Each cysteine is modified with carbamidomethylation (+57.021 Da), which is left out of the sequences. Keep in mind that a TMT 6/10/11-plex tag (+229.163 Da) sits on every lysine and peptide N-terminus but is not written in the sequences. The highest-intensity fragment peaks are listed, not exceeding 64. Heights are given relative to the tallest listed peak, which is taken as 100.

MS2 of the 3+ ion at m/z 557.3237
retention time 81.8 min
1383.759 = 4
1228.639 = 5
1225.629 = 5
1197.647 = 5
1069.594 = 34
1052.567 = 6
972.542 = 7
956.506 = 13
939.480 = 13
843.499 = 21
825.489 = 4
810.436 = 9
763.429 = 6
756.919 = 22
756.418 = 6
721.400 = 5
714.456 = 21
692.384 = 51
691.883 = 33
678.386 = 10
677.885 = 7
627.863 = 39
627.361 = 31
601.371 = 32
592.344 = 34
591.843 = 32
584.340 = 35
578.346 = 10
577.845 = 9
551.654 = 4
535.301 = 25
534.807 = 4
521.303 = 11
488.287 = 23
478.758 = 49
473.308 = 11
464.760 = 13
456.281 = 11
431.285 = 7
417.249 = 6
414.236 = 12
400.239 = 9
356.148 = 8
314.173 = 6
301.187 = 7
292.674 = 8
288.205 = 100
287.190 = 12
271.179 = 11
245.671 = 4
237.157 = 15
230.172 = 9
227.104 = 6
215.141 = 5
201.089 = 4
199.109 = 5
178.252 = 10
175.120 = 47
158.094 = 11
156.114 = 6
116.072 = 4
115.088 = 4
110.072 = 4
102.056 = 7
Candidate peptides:
* SRQPEEILAEIR [0.99]
Chemical formula: C69[13C]4H125N20[15N]O23
Monoisotopic mass: 1668.9362 Da
Mass error: +7.8 ppm
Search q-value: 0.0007
Source protein: tRNA-2-methylthio-N(6)-dimethylallyladenosine synthase (miaB, Q24X58)
Residues: 180-191
Organism: Desulfitobacterium hafniense
Order taken from the database: S1-R2
Fragment annotation:
102.056 E immonium
158.094 y1-17
175.120 y1
199.109 int PE-28
201.089 int AE
227.104 int PE
230.172 cleaved tag
237.157 b2^2
271.179 y2-17
288.205 y2
292.674 b3-17^2
301.187 b3^2
314.173 int LAE
356.148 int PEE
414.236 b5^2
417.249 y3
456.281 b2-17
473.308 b2
478.758 b6^2
488.287 y4
535.301 b7^2
551.654 parent-17^3
584.340 b3-17
591.843 b8^2
592.344 b8^2+i
601.371 b3
627.361 b9^2
627.863 b9^2+i
691.883 b10^2
692.384 b10^2+i
714.456 y6
810.436 b5-17
825.489 y7-18
843.499 y7
939.480 b6-17
956.506 b6
972.542 y8
1052.567 b7-17
1069.594 b7
1197.647 y10

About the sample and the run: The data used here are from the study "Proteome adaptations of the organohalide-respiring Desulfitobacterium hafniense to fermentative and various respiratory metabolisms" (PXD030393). The sample was prepared from Desulfitobacterium hafniense DCB-2. The sample: strain: DCB-2; material: cells; extract: OFF-Gel peptide fraction; fraction: 03. Proteolysis: trypsin. Fragmentation was carried out by HCD, with Orbitrap Fusion Lumos as the instrument.